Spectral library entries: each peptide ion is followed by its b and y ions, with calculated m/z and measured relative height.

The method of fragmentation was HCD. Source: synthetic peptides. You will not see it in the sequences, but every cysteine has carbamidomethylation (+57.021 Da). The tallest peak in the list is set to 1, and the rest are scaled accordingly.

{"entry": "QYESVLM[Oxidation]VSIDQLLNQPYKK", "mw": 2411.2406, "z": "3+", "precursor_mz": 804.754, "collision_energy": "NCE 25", "peakList": [[147.113, 0.086, "y1"], [275.208, 0.029, "y2"], [292.129, 0.171, "b2"], [389.216, 0.057, "y6 2+"], [421.172, 0.086, "b3"], [535.324, 0.143, "y4"], [623.843, 0.057, "y10 2+"], [723.901, 0.257, "y12 2+"], [773.435, 0.200, "y13 2+"], [777.425, 0.400, "y6"], [846.953, 0.428, "y14 2+"], [867.392, 0.057, "b7"], [890.509, 0.114, "y7"], [903.495, 1.000, "y15 2+"], [953.029, 0.171, "y16 2+"], [996.545, 0.343, "y17 2+"], [1003.594, 0.029, "y8"], [1061.067, 0.314, "y18 2+"], [1142.598, 0.057, "y19 2+"], [1246.679, 0.086, "y10"], [1446.795, 0.029, "y12"]]}

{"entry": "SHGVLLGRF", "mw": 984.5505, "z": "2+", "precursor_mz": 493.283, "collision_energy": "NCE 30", "peakList": [[166.086, 0.130, "y1"], [225.098, 0.780, "b2"], [282.120, 0.180, "b3"], [379.209, 0.060, "y3"], [381.188, 0.100, "b4"], [410.743, 0.030, "b8 2+"], [449.767, 0.320, "y8 2+"], [492.293, 0.090, "y4"], [494.272, 0.040, "b5"], [605.377, 0.230, "y5"], [607.356, 0.020, "b6"], [704.445, 0.130, "y6"], [761.467, 1.000, "y7"]]}

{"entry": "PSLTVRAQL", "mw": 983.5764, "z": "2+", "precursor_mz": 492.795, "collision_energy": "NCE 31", "peakList": [[132.102, 0.070, "y1"], [185.092, 0.260, "b2"], [298.176, 0.040, "b3"], [427.248, 0.040, "b8 2+"], [487.299, 0.060, "y4"], [586.367, 0.150, "y5"], [687.415, 0.530, "y6"], [800.499, 0.560, "y7"], [853.489, 0.030, "b8"], [887.531, 1.000, "y8"]]}

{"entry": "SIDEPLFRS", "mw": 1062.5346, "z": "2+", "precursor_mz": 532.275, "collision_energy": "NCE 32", "peakList": [[201.123, 0.230, "b2"], [262.151, 0.040, "y2"], [310.182, 0.100, "y5 2+"], [316.150, 0.170, "b3"], [409.219, 0.050, "y3"], [522.303, 0.040, "y4"], [619.356, 0.800, "y5"], [748.399, 0.310, "y6"], [863.426, 1.000, "y7"]]}

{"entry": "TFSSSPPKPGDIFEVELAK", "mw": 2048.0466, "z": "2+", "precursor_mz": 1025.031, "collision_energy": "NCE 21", "peakList": [[147.113, 0.070, "y1"], [218.150, 0.175, "y2"], [249.123, 0.053, "b2"], [331.234, 0.175, "y3"], [460.277, 0.158, "y4"], [510.219, 0.070, "b5"], [559.345, 0.088, "y5"], [704.325, 0.035, "b7"], [770.424, 1.000, "y14 2+"], [795.396, 0.053, "b15 2+"], [813.940, 0.088, "y15 2+"], [832.420, 0.123, "b8"], [857.457, 0.088, "y16 2+"], [859.917, 0.228, "b16 2+"], [900.973, 0.158, "y17 2+"], [916.459, 0.158, "b17 2+"], [948.540, 0.193, "y8"], [951.978, 0.140, "b18 2+"], [986.494, 0.070, "b10"], [1101.521, 0.123, "b11"], [1217.641, 0.298, "y11"], [1442.789, 0.070, "y13"], [1539.842, 0.123, "y14"], [1718.827, 0.088, "b16"], [1831.911, 0.053, "b17"]]}

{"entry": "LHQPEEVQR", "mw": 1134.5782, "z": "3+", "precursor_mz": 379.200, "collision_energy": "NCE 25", "peakList": [[175.119, 0.200, "y1"], [201.627, 0.090, "y3 2+"], [238.634, 0.020, "b4 2+"], [251.150, 0.450, "b2"], [303.156, 0.140, "b5 2+"], [303.178, 0.750, "y2"], [367.677, 0.050, "b6 2+"], [379.209, 0.970, "b3"], [402.246, 0.790, "y3"], [476.262, 0.040, "b4"], [511.754, 0.030, "y8 2+"], [531.289, 1.000, "y4"], [605.304, 0.160, "b5"], [660.331, 0.060, "y5"], [734.347, 0.140, "b6"], [757.384, 0.010, "y6"]]}

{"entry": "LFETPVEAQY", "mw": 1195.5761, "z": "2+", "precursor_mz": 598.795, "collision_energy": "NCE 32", "peakList": [[182.081, 0.840, "y1"], [261.160, 1.000, "b2"], [310.140, 0.150, "y2"], [381.177, 0.040, "y3"], [390.202, 0.150, "b3"], [491.250, 0.220, "b4"], [588.303, 0.110, "b5"], [609.288, 0.060, "y5"], [687.371, 0.160, "b6"], [706.341, 0.160, "y6"], [807.388, 0.030, "y7"], [816.414, 0.180, "b7"], [887.451, 0.060, "b8"], [1015.509, 0.040, "b9"]]}

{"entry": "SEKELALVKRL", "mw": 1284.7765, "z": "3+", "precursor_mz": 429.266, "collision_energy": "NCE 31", "peakList": [[208.653, 0.010, "y3 2+"], [217.082, 0.220, "b2"], [258.187, 0.160, "y4 2+"], [288.203, 0.090, "y2"], [294.155, 0.010, "b5 2+"], [314.729, 0.140, "y5 2+"], [329.674, 0.030, "b6 2+"], [345.177, 0.040, "b3"], [350.247, 0.120, "y6 2+"], [406.789, 0.090, "y7 2+"], [416.298, 0.730, "y3"], [471.311, 0.190, "y8 2+"], [474.219, 0.140, "b4"], [515.366, 1.000, "y4"], [535.358, 0.510, "y9 2+"], [587.304, 0.150, "b5"], [599.880, 0.050, "y10 2+"], [628.450, 0.470, "y5"], [658.341, 0.280, "b6"], [699.488, 0.280, "y6"], [771.425, 0.090, "b7"], [812.572, 0.190, "y7"], [941.614, 0.170, "y8"]]}

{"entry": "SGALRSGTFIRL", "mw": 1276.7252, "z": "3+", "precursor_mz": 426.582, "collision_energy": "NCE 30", "peakList": [[132.102, 0.040, "y1"], [145.061, 0.200, "b2"], [216.098, 0.040, "b3"], [274.681, 0.020, "y4 2+"], [288.203, 0.060, "y2"], [401.287, 0.130, "y3"], [475.283, 0.170, "y8 2+"], [485.283, 0.020, "b5"], [531.825, 0.310, "y9 2+"], [548.355, 0.120, "y4"], [567.343, 0.630, "y10 2+"], [595.854, 1.000, "y11 2+"], [629.337, 0.030, "b7"], [649.403, 0.030, "y5"], [706.425, 0.030, "y6"], [730.384, 0.020, "b8"], [793.457, 0.050, "y7"]]}

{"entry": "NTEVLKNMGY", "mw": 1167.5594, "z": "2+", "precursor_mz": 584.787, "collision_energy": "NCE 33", "peakList": [[182.081, 0.630, "y1"], [216.098, 1.000, "b2"], [239.103, 0.430, "y2"], [345.140, 0.360, "b3"], [370.143, 0.070, "y3"], [444.209, 0.190, "b4"], [484.186, 0.130, "y4"], [557.293, 0.070, "b5"], [612.281, 0.690, "y5"], [725.365, 0.820, "y6"], [799.431, 0.170, "b7"], [824.433, 0.520, "y7"], [930.471, 0.060, "b8"], [953.476, 0.370, "y8"], [987.493, 0.070, "b9"]]}

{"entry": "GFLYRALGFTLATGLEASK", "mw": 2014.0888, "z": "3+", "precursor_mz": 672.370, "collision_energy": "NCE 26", "peakList": [[147.113, 0.040, "y1"], [205.097, 0.070, "b2"], [234.145, 0.050, "y2"], [305.182, 0.070, "y3"], [318.181, 0.050, "b3"], [353.193, 0.050, "y7 2+"], [411.237, 0.030, "b7 2+"], [434.225, 0.070, "y4"], [445.253, 0.030, "y9 2+"], [495.777, 0.030, "y10 2+"], [513.282, 0.050, "b9 2+"], [547.309, 0.070, "y5"], [563.806, 0.260, "b10 2+"], [604.330, 0.510, "y6"], [620.348, 0.130, "b11 2+"], [637.346, 0.040, "b5"], [654.364, 0.020, "y13 2+"], [655.866, 0.110, "b12 2+"], [705.378, 0.810, "y7"], [706.390, 0.170, "b13 2+"], [708.383, 0.060, "b6"], [767.933, 0.020, "y15 2+"], [776.415, 1.000, "y8"], [791.443, 0.030, "b15 2+"], [821.467, 0.160, "b7"], [849.465, 0.150, "y16 2+"], [878.488, 0.170, "b8"], [889.499, 0.290, "y9"], [906.007, 0.230, "y17 2+"], [934.999, 0.020, "b18 2+"], [979.541, 0.030, "y18 2+"], [990.547, 0.140, "y10"], [1025.557, 0.310, "b9"], [1126.604, 0.370, "b10"], [1194.636, 0.050, "y12"], [1239.688, 0.080, "b11"]]}

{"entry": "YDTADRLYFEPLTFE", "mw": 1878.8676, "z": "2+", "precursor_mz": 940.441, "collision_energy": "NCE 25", "peakList": [[148.060, 0.080, "y1"], [279.098, 0.040, "b2"], [295.129, 0.560, "y2"], [380.145, 0.020, "b3"], [396.177, 0.250, "y3"], [509.261, 0.020, "y4"], [566.209, 0.010, "b5"], [573.267, 0.020, "b9 2+"], [606.313, 0.870, "y5"], [637.788, 0.080, "b10 2+"], [686.314, 0.220, "b11 2+"], [722.310, 0.040, "b6"], [735.356, 0.110, "y6"], [742.856, 0.100, "b12 2+"], [793.380, 0.260, "b13 2+"], [835.394, 0.090, "b7"], [866.914, 0.040, "b14 2+"], [882.424, 0.030, "y7"], [998.458, 0.190, "b8"], [1045.488, 0.010, "y8"], [1145.526, 0.260, "b9"], [1274.569, 1.000, "b10"], [1484.706, 0.270, "b12"], [1585.753, 0.180, "b13"]]}

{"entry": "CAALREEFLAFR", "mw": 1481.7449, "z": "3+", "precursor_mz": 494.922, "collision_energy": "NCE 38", "peakList": [[175.119, 0.440, "y1"], [232.075, 0.140, "b2"], [303.112, 0.100, "b3"], [322.187, 0.120, "y2"], [393.224, 0.410, "y3"], [506.309, 0.280, "y4"], [534.285, 0.100, "y8 2+"], [572.297, 0.020, "b5"], [590.827, 0.260, "y9 2+"], [626.346, 1.000, "y10 2+"], [653.377, 0.240, "y5"], [661.864, 0.680, "y11 2+"], [701.340, 0.020, "b6"], [782.420, 0.120, "y6"], [830.383, 0.090, "b7"], [911.462, 0.180, "y7"], [977.451, 0.030, "b8"]]}